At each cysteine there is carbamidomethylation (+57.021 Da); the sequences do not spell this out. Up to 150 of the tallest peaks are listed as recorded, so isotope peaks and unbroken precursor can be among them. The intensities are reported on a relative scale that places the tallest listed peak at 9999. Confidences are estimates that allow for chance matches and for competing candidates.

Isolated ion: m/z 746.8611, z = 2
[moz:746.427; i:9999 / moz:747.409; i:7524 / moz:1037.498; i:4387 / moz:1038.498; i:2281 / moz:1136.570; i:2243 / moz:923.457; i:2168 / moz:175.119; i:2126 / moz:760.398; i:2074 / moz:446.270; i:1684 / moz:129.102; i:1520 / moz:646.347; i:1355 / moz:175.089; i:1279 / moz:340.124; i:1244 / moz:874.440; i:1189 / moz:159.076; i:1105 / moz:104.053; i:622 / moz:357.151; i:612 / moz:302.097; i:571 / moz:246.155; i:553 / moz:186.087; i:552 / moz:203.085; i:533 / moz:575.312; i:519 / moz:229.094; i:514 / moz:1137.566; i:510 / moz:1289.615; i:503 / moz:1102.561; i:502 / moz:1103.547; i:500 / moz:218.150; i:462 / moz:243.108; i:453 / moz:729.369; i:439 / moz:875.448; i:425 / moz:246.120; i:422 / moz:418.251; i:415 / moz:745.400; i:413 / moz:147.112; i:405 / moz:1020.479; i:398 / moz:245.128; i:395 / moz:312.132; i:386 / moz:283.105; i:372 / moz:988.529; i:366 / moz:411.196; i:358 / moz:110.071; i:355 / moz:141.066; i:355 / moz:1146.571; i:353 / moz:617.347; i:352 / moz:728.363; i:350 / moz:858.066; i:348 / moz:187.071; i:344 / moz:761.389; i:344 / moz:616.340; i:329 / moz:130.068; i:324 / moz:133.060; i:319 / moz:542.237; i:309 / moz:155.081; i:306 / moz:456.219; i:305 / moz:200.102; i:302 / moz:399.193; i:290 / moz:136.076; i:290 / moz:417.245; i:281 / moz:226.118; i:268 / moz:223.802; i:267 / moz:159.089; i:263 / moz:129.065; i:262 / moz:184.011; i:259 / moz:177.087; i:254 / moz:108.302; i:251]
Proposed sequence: GGGGQVNYNAESIAR
Certainty: almost certain
Mods: none; Chemical formula: C61H97N21O23; Calculated mass: 1491.7066 Da; Explained intensity: 39%; Bonds covered: 10 of 14; Residues the ladder does not order: S12-I13
Identified fragments:
175.119,y1
246.155,y2
446.270,y4
575.312,y5
646.347,y6
760.398,y7
923.457,y8
1037.498,y9
1136.570,y10
229.094,b4
357.151,b5
456.219,b6
1020.479,y9-NH3
340.124,b5-NH3
186.087,int(GQ)
243.108,int(GGQ)
136.076,immonium Y
1038.498,y9 M+1
1137.566,y10 M+1

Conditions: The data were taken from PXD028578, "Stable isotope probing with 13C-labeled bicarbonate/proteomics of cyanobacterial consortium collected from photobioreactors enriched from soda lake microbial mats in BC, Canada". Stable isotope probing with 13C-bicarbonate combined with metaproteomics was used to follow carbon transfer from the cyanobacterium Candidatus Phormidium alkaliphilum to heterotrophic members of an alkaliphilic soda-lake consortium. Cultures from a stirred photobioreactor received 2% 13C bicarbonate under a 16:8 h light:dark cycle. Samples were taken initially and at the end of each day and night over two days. Experimental condition: organism: cyanobacterial consortium (Candidatus Phormidium alkaliphilum with heterotrophic bacteria); material: cell pellet; treatment: 13C-bicarbonate (2% 13C); setting: stirred photobioreactor, 16:8 h light:dark. Peptides were produced with trypsin as the protease. Fragmentation was carried out by HCD, with Q Exactive as the instrument.